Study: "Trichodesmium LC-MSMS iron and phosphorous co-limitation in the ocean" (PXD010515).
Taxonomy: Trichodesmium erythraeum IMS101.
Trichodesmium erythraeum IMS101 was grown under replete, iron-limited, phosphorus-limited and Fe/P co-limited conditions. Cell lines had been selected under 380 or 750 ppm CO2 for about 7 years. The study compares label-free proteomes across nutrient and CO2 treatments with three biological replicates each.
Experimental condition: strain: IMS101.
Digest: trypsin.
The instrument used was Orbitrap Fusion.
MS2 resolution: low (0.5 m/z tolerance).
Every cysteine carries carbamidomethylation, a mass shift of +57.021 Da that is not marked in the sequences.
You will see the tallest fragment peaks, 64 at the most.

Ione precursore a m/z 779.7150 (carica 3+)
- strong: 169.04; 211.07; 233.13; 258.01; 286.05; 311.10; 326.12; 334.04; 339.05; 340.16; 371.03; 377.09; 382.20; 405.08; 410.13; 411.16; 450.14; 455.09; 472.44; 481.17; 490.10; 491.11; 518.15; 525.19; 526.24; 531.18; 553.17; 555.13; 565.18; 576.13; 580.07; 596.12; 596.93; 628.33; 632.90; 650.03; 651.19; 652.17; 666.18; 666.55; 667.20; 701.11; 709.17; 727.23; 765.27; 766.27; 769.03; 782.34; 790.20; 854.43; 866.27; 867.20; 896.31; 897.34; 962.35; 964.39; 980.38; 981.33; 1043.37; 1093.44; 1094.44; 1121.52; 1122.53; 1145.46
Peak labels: b3+ = 258.01, b4+ = 405.08, y4+ = 450.14, b5+ = 518.15, y5+ = 565.18, y6+ = 666.18, y7+ = 765.27, y8+ = 866.27, y8+ iso1 = 867.20, y9+ = 980.38, y9+ iso1 = 981.33, y10+ = 1093.44, y10+ iso1 = 1094.44
Best candidate: AADFIPVNVDAMINTVTDDSTK
Estimated probability: 90%
PTMs: none
Precursor mass error: +1.1 ppm
Explained intensity: 30%
Backbone bonds with an ion: 10 of 21
Order not shown by the fragments: A1-D3, P6-M12, D19-K22